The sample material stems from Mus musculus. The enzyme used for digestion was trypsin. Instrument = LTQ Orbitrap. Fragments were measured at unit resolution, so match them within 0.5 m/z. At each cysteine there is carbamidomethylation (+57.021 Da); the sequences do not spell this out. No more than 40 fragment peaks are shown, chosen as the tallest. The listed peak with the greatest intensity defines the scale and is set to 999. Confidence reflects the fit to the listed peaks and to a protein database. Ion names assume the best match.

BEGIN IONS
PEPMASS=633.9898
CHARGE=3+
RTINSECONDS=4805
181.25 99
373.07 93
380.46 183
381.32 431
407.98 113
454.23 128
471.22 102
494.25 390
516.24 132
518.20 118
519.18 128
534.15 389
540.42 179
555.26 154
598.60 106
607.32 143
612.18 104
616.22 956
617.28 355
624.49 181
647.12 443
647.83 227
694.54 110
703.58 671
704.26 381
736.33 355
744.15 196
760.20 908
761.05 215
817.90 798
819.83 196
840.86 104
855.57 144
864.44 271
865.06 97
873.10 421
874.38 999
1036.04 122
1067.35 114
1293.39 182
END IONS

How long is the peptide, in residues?
Peptide length = 15 residues.

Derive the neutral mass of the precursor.
1898.948 Da; that is (m/z − 1.00728) times 3.

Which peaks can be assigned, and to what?
b14²⁺ 874.38
b12²⁺ 760.20
b13²⁺ 817.90
b11²⁺ 703.58
b10²⁺ 647.12
y3 381.32
y4 494.25
y6 736.33
y7 864.44
b6 744.15
b10 1293.39
y5 607.32
b4 516.24
b8²⁺ 519.18
b5-NH3 612.18

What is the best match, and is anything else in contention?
{"MQQQLDEYQELLDIK(+6.02)": "almost certain, 99%"}

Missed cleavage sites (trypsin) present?
There are none.

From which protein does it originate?
Prelamin-A/C (Lmna, P48678), residues 352 to 366.